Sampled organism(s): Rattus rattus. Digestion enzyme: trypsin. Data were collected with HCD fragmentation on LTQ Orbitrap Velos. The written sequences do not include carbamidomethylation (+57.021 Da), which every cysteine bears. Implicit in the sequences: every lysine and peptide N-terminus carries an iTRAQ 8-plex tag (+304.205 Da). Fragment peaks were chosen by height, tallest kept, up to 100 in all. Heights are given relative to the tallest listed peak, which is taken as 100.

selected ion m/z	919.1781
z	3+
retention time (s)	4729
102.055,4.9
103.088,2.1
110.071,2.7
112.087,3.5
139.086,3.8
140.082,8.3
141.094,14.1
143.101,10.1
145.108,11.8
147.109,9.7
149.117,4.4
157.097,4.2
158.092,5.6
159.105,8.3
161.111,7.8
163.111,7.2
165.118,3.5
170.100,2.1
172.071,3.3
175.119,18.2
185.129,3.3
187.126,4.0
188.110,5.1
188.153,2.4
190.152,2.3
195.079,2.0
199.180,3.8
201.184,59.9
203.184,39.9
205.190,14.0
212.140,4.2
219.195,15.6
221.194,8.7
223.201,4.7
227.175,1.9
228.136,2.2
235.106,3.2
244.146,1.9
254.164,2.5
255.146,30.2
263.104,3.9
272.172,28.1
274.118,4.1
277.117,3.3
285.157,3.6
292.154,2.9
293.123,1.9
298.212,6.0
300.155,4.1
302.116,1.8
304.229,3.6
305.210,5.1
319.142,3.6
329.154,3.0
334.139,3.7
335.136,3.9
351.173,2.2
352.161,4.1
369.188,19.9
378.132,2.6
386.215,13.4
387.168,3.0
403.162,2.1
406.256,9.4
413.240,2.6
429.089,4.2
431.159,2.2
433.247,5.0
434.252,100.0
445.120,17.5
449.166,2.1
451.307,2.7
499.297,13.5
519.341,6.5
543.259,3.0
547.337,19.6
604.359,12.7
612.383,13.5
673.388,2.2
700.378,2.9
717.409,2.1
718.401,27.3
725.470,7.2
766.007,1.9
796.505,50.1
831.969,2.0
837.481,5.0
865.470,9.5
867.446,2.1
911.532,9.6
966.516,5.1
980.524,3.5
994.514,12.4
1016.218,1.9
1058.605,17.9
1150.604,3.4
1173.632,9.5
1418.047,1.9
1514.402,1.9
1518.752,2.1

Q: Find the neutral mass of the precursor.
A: In daltons, 2754.512, from (m/z − 1.00728) × 3.

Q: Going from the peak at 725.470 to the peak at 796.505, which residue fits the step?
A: The spacing comes out at 71.035. That corresponds to alanine (A), residue mass 71.037.

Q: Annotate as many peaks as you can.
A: y1 175.12, y2 272.17, y3 386.22, y4 499.30, y5 612.38, y6 725.47, y7 796.51, y8 911.53, y9 1058.61, y10 1173.63, y12++ 831.97, b1 434.25, b2 547.34, b3 604.36, b4 718.40, b5 865.47, b6 994.51, b8 1150.60, b12++ 980.52, y1-NH3 158.09, y2-H2O 254.16, y2-NH3 255.15, y3-NH3 369.19, a1 406.26, a2 519.34, a5 837.48, a6 966.52, int VG 157.10, int GN 172.07, int AL 185.13, int LL-CO 199.18, int LL 227.18, int IN 228.14, int DF-CO 235.11, int DF 263.10, int FE 277.12, int IGN 285.16, int ALL 298.21, int DAL 300.16, int GNF 319.14, int FDA 334.14, int DFD 378.13, int DALL 413.24, int DFDA 449.17, immonium E 102.06, immonium R-NH3 112.09, whole tag 305.21

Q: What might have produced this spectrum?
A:
#1 EIGNFEVGKDFDALLINPR (confidence 99%)

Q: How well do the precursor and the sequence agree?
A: A theoretical m/z of 919.1795 puts the error at -1.5 ppm.

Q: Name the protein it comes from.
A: Guanine deaminase (Gda, Q9WTT6, Rattus norvegicus), residues 385 to 403.

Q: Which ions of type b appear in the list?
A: b1, b2, b3, b4, b5, b6, b8 and b12.